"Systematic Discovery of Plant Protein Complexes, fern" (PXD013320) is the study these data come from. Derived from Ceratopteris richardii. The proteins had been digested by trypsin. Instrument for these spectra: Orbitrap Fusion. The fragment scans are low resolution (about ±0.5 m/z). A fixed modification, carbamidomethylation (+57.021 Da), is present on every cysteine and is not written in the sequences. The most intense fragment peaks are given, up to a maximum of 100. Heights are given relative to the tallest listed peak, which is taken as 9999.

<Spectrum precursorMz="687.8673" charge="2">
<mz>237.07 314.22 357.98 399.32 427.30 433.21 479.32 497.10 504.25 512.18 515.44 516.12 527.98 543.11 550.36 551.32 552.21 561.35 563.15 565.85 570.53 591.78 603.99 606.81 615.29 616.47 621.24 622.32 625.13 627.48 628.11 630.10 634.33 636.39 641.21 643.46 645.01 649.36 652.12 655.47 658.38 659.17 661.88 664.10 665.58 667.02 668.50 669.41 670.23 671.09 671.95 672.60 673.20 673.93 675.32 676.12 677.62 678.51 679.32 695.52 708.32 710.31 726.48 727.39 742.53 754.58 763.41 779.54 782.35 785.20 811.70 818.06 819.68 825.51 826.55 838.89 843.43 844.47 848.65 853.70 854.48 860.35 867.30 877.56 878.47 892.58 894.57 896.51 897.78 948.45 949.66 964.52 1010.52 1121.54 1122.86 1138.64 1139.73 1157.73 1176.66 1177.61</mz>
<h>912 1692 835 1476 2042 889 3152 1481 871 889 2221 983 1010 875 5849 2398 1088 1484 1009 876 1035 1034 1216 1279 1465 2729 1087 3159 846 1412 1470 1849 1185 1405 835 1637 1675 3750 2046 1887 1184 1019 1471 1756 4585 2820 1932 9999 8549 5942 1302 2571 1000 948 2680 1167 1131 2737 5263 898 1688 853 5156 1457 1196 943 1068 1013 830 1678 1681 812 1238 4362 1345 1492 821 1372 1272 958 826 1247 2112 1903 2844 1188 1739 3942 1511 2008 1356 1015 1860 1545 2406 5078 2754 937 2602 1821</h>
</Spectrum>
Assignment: VVDLADIVANKW[+31.9898] (confidence 90%)
Modifications: dioxidation on W12
Chemical formula: C62H99N15O20
Monoisotopic mass: 1373.7191 Da
Matched intensity: 31%
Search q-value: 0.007
Residues whose order the peaks leave open: D6-I7
Peak identities:
- 237.07: y1
- 314.22: b3
- 399.32: a4
- 427.30: b4
- 479.32: y3
- 550.36: y4
- 551.32: y4 iso1
- 649.36: y5
- 679.32: precursor-H2O++
- 726.48: b7
- 727.39: b7 iso1
- 825.51: b8
- 826.55: b8 iso1
- 877.56: y7
- 896.51: b9
- 948.45: y8
- 1010.52: b10
- 1138.64: b11
- 1139.73: b11 iso1
- 1176.66: y10
- 1177.61: y10 iso1